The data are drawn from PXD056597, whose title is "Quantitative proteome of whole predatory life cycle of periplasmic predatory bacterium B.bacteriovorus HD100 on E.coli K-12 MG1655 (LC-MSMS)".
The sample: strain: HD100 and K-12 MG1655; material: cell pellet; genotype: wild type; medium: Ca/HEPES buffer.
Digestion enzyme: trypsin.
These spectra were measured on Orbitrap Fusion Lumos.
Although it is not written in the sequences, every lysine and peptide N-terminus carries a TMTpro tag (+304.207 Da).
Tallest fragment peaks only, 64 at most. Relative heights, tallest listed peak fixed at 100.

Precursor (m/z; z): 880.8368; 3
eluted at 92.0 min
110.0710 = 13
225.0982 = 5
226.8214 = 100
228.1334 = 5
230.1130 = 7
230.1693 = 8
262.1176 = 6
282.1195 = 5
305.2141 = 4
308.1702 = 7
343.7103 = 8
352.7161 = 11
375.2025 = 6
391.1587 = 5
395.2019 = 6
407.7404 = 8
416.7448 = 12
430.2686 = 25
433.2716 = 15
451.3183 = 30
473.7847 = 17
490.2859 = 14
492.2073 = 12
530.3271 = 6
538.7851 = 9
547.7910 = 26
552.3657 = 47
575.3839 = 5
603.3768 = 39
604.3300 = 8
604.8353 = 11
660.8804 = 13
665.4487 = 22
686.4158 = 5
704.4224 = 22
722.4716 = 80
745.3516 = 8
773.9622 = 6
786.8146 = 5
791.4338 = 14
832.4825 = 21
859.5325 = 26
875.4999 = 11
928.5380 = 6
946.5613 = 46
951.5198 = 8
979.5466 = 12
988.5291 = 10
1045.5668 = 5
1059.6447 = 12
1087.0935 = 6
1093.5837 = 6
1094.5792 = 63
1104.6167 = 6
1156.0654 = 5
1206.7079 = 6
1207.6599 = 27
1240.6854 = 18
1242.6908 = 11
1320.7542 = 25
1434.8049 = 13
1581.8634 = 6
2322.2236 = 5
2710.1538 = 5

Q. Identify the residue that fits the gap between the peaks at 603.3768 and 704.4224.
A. Subtraction gives 101.0456, which matches the residue mass of threonine (T) (101.0477).

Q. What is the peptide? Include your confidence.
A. {"QGLTQFDIINFISHGITK": "99%"}

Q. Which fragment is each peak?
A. y1 451.3183, y2 552.3657, y3 665.4487, y4 722.4716, y5 859.5325, y5++ 430.2686, y6 946.5613, y6++ 473.7847, y7 1059.6447, y7++ 530.3271, y8 1206.7079, y9++ 660.8804, y11++ 773.9622, y17++ 1104.6167, b1 433.2716, b3 603.3768, b4 704.4224, b5 832.4825, b6 979.5466, b7 1094.5792, b8 1207.6599, b9 1320.7542, b11 1581.8634, b15++ 988.5291, b4-H2O 686.4158, a3 575.3839, int(SH) 225.0982, int(IN) 228.1334, int(TQ) 230.1130, int(NF) 262.1176, int(SHG) 282.1195, int(HGI) 308.1702, int(INF) 375.2025, int(QFD) 391.1587, int(ISHG) 395.2019, int(TQFD) 492.2073, Imm-H 110.0710, tag ion 305.2141

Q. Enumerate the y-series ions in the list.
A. y1, y2, y3, y4, y5, y6, y7, y8, y9, y11 and y17.

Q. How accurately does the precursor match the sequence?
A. Error -1.8 ppm vs. calculated m/z 880.8383.